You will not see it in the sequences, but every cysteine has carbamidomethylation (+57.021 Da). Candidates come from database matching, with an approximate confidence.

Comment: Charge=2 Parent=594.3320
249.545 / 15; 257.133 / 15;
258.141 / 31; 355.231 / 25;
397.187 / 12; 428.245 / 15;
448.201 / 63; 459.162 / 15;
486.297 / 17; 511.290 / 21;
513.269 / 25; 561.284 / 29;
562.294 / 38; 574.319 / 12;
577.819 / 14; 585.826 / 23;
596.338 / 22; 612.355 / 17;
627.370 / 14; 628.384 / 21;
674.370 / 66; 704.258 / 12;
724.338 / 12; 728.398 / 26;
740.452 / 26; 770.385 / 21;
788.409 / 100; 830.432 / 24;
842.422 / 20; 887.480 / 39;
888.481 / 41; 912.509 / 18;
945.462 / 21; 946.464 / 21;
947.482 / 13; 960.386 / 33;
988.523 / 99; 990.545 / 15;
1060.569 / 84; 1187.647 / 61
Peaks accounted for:
- y4+, 448.201
- y5+, 561.284
- y6+, 674.370
- y7+, 788.409
- y8+, 887.480
- y9+, 988.523
- b9+, 912.509
- y2-H2O+, 258.141
- p+, 1187.647
- internal-TVNL, 428.245
- y8+ isotope, 888.481
Proposed sequence: KATVNLLGDEK (99%)
PTMs: none
Chemical formula: C51H90N14O18
Theoretical neutral mass: 1186.6558 Da
Error: -5.3 ppm
Cleavages seen: 7 of 10
Protein: Receptor expression-enhancing protein (Reep5, G3X8R0)
Protein's organism: Mus musculus
Observed mass: 1186.649 Da
Residues whose order the peaks leave open: K1-A2, G8-D9, E10-K11

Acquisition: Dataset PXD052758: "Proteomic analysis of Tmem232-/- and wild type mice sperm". The sample analysed here came from Mus musculus. Experimental condition: material: sperm from caudal epididymis; time: 8 weeks old; multiplexed genotypes: Tmem232 knockout and wild type. The protein sample was treated with trypsin for digestion. Measurements were performed with timsTOF Pro as the instrument. Charge deconvolution was applied to those fragments whose charge was readable.